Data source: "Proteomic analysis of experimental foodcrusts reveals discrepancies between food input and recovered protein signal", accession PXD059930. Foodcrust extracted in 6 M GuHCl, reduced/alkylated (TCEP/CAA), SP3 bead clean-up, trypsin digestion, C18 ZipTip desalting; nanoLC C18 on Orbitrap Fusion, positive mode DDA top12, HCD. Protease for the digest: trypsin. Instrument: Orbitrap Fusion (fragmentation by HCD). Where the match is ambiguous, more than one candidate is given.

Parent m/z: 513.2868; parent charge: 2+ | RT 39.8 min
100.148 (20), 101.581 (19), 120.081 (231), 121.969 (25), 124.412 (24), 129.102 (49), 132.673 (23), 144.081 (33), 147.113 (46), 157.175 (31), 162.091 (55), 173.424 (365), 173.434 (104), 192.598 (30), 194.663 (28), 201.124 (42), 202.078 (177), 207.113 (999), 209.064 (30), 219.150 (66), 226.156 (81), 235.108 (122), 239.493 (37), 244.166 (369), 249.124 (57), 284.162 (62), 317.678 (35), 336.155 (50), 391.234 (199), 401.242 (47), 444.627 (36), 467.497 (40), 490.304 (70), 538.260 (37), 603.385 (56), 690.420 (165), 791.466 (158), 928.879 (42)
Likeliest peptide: SFTSLVFPK, probability 0.99
Modified residues: none; Molecular formula: C50H76N10O13; Precursor mass error: -0.3 ppm; Explained intensity: 67%; Backbone bonds with an ion: 7 of 8; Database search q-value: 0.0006
Ion assignments: 120.081 is imm. F, 129.102 is y(1)-H2O, 147.113 is y(1), 201.124 is int. SL, 207.113 is a(2), 226.156 is y(2)-H2O, 235.108 is b(2), 244.166 is y(2), 249.124 is int. FT, 336.155 is b(3), 391.234 is y(3), 401.242 is int. TSLV, 490.304 is y(4), 603.385 is y(5), 690.420 is y(6), 791.466 is y(7)